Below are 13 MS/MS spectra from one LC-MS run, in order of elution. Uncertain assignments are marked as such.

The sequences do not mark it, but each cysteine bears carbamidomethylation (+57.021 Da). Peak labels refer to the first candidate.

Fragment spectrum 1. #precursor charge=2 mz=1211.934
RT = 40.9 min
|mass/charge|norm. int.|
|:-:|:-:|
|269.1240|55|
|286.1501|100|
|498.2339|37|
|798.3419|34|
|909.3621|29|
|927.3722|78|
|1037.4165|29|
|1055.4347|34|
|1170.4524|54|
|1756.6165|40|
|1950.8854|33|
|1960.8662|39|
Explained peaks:
m/z 286.1501: b2
m/z 498.2339: b4
m/z 798.3419: b7
m/z 927.3722: b8
m/z 1055.4347: b10
m/z 1170.4524: b11
m/z 269.1240: b2-NH3
m/z 909.3621: b8-H2O
m/z 1037.4165: b10-H2O
m/z 1756.6165: b17-NH3
Shortlist:
1. ERPN(+0.98)DNAEGADGDDNSDSDNADE (55%)
2. ERPNDN(+0.98)AEGADGDDNSDSDNADE (30%)
The peaks do not settle the modification site.

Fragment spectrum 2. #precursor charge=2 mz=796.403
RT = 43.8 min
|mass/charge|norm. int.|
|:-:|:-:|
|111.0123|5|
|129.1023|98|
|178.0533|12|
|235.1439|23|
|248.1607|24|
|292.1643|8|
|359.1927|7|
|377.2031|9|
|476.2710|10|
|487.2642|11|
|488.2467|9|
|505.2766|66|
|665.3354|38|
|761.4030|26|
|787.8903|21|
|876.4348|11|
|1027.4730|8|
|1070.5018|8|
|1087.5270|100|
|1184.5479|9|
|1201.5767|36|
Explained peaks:
m/z 248.1607: y2
m/z 377.2031: y3
m/z 476.2710: y4
m/z 761.4030: y7
m/z 876.4348: y8
m/z 1087.5270: y10
m/z 1201.5767: y11
m/z 665.3354: y12++
m/z 505.2766: b4
m/z 129.1023: y1-H2O
m/z 359.1927: y3-H2O
m/z 1070.5018: y10-NH3
m/z 1184.5479: y11-NH3
m/z 487.2642: b4-H2O
m/z 488.2467: b4-NH3
m/z 235.1439: a2
m/z 787.8903: precursor-NH3++
m/z 292.1643: int(YK)
Shortlist:
1. VYKNPNN(+0.98)GEVVETK (98%)

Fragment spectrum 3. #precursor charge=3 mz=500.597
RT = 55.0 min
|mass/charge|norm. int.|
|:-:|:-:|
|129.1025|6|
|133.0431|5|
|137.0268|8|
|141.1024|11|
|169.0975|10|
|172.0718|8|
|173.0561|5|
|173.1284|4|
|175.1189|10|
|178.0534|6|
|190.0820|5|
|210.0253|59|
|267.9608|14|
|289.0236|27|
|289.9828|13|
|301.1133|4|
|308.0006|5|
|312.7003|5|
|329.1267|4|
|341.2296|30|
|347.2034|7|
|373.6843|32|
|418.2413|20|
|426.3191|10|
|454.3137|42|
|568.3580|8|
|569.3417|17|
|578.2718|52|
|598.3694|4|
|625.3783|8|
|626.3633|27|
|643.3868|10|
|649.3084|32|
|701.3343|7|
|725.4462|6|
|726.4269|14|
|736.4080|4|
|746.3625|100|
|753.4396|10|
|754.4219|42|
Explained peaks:
m/z 175.1189: y1
m/z 347.2034: y3
m/z 418.2413: y4
m/z 578.2718: y5
m/z 649.3084: y6
m/z 746.3625: y7
m/z 373.6843: y7++
m/z 341.2296: b3
m/z 454.3137: b4
m/z 569.3417: b5
m/z 626.3633: b6
m/z 754.4219: b7
m/z 736.4080: b7-H2O
m/z 426.3191: a4
m/z 598.3694: a6
m/z 726.4269: a7
m/z 141.1024: int(PA-CO)
m/z 169.0975: int(PA)
m/z 173.0561: int(N(+0.98)G)
m/z 301.1133: int(N(+0.98)GQ)
m/z 329.1267: int(PAC)
m/z 133.0431: immonium C(cam)
Shortlist:
1. RALLN(+0.98)GQPACATAR (98%)

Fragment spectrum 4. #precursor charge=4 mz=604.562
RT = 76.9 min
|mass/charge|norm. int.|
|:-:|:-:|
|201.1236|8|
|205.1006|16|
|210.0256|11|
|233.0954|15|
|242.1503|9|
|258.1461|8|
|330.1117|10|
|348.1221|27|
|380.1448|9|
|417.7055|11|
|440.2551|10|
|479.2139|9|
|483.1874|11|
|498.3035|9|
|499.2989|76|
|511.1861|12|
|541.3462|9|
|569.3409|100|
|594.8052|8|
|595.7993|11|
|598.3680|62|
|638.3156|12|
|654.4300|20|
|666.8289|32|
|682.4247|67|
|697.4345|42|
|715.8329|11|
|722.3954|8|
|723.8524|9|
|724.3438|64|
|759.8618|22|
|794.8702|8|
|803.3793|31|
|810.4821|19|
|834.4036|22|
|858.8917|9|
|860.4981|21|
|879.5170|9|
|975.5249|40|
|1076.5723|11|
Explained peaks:
m/z 594.8052: y11++
m/z 638.3156: y12++
m/z 666.8289: y13++
m/z 724.3438: y14++
m/z 759.8618: y15++
m/z 803.3793: y16++
m/z 498.3035: b4
m/z 569.3409: b5
m/z 682.4247: b6
m/z 810.4821: b7
m/z 258.1461: y2-NH3
m/z 715.8329: y14-NH3++
m/z 794.8702: y16-NH3++
m/z 858.8917: y17-NH3++
m/z 440.2551: b8-H2O++
m/z 541.3462: a5
m/z 654.4300: a6
m/z 242.1503: int(LQ)
Shortlist:
1. IRDLALQSAN(+0.98)GSNSDADRAALQK (90%)

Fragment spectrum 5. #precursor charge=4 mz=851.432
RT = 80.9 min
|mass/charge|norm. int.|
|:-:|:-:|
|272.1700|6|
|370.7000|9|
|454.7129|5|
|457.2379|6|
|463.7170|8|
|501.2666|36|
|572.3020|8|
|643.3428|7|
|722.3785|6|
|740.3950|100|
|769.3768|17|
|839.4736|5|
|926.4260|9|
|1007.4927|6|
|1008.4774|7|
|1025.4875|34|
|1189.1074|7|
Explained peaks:
m/z 501.2666: y4
m/z 572.3020: y5
m/z 643.3428: y6
m/z 740.3950: y7
m/z 370.7000: y7++
m/z 839.4736: y8
m/z 457.2379: b4
m/z 926.4260: b9
m/z 463.7170: b9++
m/z 1025.4875: b10
m/z 722.3785: y7-H2O
m/z 454.7129: b9-H2O++
m/z 1007.4927: b10-H2O
m/z 1008.4774: b10-NH3
Shortlist:
1. QEKAPAADDVPVLQEQSKPAESAGDVPAAPEQK with an M+2 precursor (85%)

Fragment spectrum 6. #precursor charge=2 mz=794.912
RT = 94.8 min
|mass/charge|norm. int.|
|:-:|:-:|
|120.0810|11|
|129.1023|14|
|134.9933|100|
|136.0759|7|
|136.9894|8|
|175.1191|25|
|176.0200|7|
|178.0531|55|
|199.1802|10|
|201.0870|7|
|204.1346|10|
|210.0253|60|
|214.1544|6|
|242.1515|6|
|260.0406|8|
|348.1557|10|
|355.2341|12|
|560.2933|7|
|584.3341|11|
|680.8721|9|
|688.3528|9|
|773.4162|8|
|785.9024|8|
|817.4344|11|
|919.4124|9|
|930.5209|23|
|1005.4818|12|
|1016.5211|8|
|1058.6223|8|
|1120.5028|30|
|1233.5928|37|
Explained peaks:
m/z 175.1191: y1
m/z 560.2933: y4
m/z 688.3528: y5
m/z 1005.4818: y8
m/z 1120.5028: y9
m/z 1233.5928: y10
m/z 355.2341: b3
m/z 199.1802: a2
m/z 785.9024: precursor-NH3++
Shortlist:
1. LLQIDSTEQAWQR with an M+1 precursor (99%)

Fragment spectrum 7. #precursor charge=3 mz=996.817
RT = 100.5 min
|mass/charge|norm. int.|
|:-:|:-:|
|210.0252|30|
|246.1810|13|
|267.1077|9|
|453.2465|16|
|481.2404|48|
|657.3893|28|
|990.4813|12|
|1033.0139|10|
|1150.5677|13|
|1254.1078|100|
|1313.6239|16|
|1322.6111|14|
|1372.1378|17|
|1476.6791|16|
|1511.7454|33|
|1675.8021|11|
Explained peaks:
m/z 246.1810: y2
m/z 657.3893: y7
m/z 1511.7454: y14
m/z 1254.1078: y23++
m/z 1322.6111: y24++
m/z 481.2404: b4
m/z 1150.5677: b11
m/z 1313.6239: b12
m/z 1476.6791: b13
m/z 453.2465: a4
m/z 990.4813: precursor-H2O+++
m/z 267.1077: int(EH)
Shortlist:
1. LTEHPSGSDLLYYPNENREDSPAGVVK with an M+1 precursor (90%)

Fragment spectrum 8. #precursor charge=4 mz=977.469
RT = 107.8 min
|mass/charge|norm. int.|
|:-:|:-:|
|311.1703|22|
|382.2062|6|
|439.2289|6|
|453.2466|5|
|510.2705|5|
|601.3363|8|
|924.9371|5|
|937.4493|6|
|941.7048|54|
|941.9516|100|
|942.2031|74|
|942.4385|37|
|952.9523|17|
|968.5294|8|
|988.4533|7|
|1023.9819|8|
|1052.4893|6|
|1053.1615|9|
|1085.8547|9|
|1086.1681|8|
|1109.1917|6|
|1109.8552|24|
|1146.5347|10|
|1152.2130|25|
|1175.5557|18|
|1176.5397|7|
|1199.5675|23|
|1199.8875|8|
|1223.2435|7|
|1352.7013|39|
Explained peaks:
m/z 1176.5397: y12
m/z 952.9523: y19++
m/z 988.4533: y20++
m/z 1023.9819: y21++
m/z 1052.4893: y31+++
m/z 1109.1917: y33+++
m/z 1175.5557: y35+++
m/z 941.7048: y38++++
m/z 311.1703: b4
m/z 382.2062: b5
m/z 453.2466: b6
m/z 941.9516: y38++++ M+1
m/z 942.2031: y38++++ M+2
Shortlist:
1. AAPAAAQAVAQGHDKLDDEAAGSVEEARAVSADDSDAVAR with an M+1 precursor (60%)

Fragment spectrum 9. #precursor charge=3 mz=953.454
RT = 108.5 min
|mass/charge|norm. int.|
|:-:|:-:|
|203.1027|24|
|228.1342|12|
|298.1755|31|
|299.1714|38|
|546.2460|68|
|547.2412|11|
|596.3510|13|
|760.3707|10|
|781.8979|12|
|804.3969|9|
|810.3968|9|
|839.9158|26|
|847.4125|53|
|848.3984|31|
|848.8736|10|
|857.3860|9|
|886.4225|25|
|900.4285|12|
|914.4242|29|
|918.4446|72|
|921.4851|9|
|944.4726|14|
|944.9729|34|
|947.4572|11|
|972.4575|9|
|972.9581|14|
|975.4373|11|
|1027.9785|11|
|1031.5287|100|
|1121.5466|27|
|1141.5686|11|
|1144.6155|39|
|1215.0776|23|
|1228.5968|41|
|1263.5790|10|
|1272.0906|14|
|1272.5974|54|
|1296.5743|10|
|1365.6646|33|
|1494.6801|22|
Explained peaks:
m/z 546.2460: y4
m/z 760.3707: y6
m/z 847.4125: y7
m/z 918.4446: y8
m/z 1031.5287: y9
m/z 1144.6155: y10
m/z 781.8979: y14++
m/z 972.4575: y17++
m/z 1121.5466: y20++
m/z 1272.0906: y23++
m/z 848.3984: y23+++
m/z 203.1027: b2
m/z 1296.5743: b12
m/z 914.4242: b17++
m/z 900.4285: y8-H2O
m/z 1027.9785: y18-NH3++
m/z 1263.5790: y23-NH3++
m/z 298.1755: b3-H2O
m/z 848.8736: b16-H2O++
m/z 947.4572: precursor-H2O+++
m/z 299.1714: int(GLQ)
m/z 972.9581: y17++ M+1
Shortlist:
1. TTLN(+0.98)GEGLQHEDGHSHLLASTIPNCR (65%)

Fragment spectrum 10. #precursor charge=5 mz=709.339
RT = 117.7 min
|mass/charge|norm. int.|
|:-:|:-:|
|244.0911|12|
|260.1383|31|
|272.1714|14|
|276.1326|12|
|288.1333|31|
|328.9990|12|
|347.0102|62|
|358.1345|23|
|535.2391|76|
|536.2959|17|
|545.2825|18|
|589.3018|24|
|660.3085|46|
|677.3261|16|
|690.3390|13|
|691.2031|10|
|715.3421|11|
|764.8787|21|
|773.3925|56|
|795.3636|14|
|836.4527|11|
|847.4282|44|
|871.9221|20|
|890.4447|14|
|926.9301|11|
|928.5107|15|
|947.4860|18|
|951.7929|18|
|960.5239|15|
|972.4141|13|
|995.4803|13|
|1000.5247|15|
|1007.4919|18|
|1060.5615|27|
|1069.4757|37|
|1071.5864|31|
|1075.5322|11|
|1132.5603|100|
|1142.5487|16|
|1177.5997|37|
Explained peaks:
m/z 545.2825: y4
m/z 660.3085: y5
m/z 773.3925: y6
m/z 1000.5247: y8
Shortlist:
1. AVNDQYGIVN(+0.98)GHVETVHSYTNDQNLIDNFHK (35%)
2. AVN(+0.98)DQYGIVNGHVETVHSYTNDQNLIDNFHK (5%)
3. AVNDQYGIVNGHVETVHSYTN(+0.98)DQNLIDNFHK (5%)
The peaks do not settle the modification site.

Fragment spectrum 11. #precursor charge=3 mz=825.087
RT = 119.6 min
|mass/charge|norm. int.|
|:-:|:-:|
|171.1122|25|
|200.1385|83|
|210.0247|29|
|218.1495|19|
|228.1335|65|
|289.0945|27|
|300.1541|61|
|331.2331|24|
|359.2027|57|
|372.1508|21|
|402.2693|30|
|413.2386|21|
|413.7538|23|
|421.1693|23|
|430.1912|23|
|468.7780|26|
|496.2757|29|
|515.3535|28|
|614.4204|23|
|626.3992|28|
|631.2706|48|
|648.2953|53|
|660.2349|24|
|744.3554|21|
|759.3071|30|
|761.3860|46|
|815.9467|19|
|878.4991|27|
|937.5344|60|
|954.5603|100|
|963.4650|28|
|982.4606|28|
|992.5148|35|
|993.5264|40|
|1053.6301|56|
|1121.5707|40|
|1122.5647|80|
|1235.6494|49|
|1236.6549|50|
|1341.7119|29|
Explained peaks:
m/z 218.1495: y2
m/z 331.2331: y3
m/z 402.2693: y4
m/z 515.3535: y5
m/z 614.4204: y6
m/z 413.7538: y8++
m/z 954.5603: y9
m/z 1053.6301: y10
m/z 1341.7119: y12
m/z 228.1335: b2
m/z 430.1912: b4
m/z 648.2953: b6
m/z 761.3860: b7
m/z 937.5344: y9-NH3
m/z 468.7780: y9-H2O++
m/z 631.2706: b6-NH3
m/z 744.3554: b7-NH3
m/z 200.1385: a2
m/z 289.0945: int(QC)
m/z 300.1541: int(AIN(+0.98))
m/z 372.1508: int(N(+0.98)GAQ)
m/z 421.1693: int(SDFA)
m/z 496.2757: int(PDVLA)
Shortlist:
1. NLSDFAIN(+0.98)GAQCQVQPDVLALAK (80%)
2. NLSDFAINGAQCQVQPDVLALAK with an M+1 precursor (10%)
The extra dalton could be deamidation or an isotope peak.

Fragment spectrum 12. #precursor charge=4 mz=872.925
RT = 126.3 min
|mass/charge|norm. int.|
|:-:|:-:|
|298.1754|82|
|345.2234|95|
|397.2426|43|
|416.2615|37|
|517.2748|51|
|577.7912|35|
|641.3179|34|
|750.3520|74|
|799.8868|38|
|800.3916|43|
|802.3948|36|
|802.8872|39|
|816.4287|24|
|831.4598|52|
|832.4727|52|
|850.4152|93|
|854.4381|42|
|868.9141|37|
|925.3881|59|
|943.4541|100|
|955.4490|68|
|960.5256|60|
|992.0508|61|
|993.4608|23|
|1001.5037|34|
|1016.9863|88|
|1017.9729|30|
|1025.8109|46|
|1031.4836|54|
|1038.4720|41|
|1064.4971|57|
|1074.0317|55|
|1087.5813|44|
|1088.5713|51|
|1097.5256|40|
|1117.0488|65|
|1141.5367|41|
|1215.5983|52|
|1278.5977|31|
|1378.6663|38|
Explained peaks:
m/z 345.2234: y3
m/z 517.2748: y5
m/z 641.3179: y13++
m/z 750.3520: y15++
m/z 799.8868: y16++
m/z 850.4152: y17++
m/z 943.4541: y18++
m/z 1016.9863: y19++
m/z 1117.0488: y21++
m/z 298.1754: b3
m/z 397.2426: b4
m/z 800.3916: y16++ M+1
Shortlist:
1. TPVVNNGGGHANHSLFWTVMSPQGGGRPDGDLGR with an M+1 precursor (60%)
2. TPVVNN(+0.98)GGGHANHSLFWTVMSPQGGGRPDGDLGR (15%)
3. TPVVNNGGGHAN(+0.98)HSLFWTVMSPQGGGRPDGDLGR (10%)
The extra dalton could be deamidation or an isotope peak.

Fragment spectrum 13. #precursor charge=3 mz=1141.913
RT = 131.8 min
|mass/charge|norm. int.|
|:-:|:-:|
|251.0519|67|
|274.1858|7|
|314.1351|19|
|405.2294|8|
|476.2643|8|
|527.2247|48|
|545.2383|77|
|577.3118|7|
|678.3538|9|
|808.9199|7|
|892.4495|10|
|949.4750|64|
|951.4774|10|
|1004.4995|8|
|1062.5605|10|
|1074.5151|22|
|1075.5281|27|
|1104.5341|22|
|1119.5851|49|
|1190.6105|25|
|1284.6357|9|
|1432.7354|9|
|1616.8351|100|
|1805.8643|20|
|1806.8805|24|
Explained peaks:
m/z 274.1858: y2
m/z 405.2294: y3
m/z 476.2643: y4
m/z 577.3118: y5
m/z 892.4495: y8
m/z 949.4750: y9
m/z 1062.5605: y10
m/z 1119.5851: y11
m/z 1190.6105: y12
m/z 1432.7354: y14
m/z 1616.8351: y16
m/z 808.9199: y16++
m/z 1074.5151: b12
m/z 1284.6357: b14
m/z 1805.8643: b19
m/z 314.1351: int(PSE)
m/z 1075.5281: b12 M+1
m/z 1806.8805: b19 M+1
Shortlist:
1. VSSGGFGPSLNAPLAMGYVPSELAGLGSEVTAMVR with an M+2 precursor (90%)

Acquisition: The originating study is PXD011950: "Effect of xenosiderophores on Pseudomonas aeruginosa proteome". Sample species: Pseudomonas aeruginosa PAO1. The protein sample was treated with trypsin for digestion. Instrument | Q Exactive.